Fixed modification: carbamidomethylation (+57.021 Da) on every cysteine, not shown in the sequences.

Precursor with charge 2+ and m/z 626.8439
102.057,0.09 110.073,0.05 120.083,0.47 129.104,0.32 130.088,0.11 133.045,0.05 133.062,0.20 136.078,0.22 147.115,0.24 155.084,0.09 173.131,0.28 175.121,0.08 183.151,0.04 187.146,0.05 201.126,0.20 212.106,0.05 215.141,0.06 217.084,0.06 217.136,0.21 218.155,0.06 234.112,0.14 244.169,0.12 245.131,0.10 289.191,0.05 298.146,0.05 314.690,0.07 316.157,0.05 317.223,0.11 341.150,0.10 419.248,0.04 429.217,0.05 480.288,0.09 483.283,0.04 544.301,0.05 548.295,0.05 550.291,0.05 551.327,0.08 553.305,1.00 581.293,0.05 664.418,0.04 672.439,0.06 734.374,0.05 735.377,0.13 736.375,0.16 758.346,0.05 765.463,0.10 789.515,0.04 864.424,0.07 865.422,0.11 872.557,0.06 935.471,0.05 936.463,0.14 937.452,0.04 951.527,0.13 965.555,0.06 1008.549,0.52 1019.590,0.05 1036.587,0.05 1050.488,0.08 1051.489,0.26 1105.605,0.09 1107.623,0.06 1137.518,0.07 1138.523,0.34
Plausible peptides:
1. FPGGETLAYGLK [very strong]
Modified residues: none | Precursor error: +18.6 ppm | Cleavages seen: 9 of 11 | Protein match: BMP family protein (RAK27_09345, A0AAW9JQV6) | Residues the ladder does not order: G4-E5, G10-L11
Assignments:
- y11 2+, 553.31
- y10, 1008.55
- imm. F, 120.08
- y1-H2O, 129.10
- y1, 147.12
- imm. Y, 136.08
- a2, 217.14
- b9, 936.46
- y9, 951.53
- y1-NH3, 130.09
- y3, 317.22
- b2, 245.13
- y7, 765.46
- internal-PGGE, 341.15
- y4, 480.29
- imm. E, 102.06
- internal-PG, 155.08
- y11, 1105.61
- y5, 551.33
- internal-TL, 215.14
- internal-PGG, 212.11
- y11-H2O 2+, 544.30
- internal-TL-CO, 187.15
- y6, 664.42
Probably co-isolated: ISDAEWEIMR [z=2] - y1 175.12, b2 201.13, b3 316.16, y3 419.25, y4 548.30, y5 734.37

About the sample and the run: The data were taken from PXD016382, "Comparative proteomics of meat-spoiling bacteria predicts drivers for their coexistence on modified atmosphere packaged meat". Conditions of this sample: material: bacterial cells; medium: meat simulation medium; time: exponential growth phase. Proteins were digested with trypsin. The fragmentation method was HCD, and the measurements were made on Q Exactive HF-X.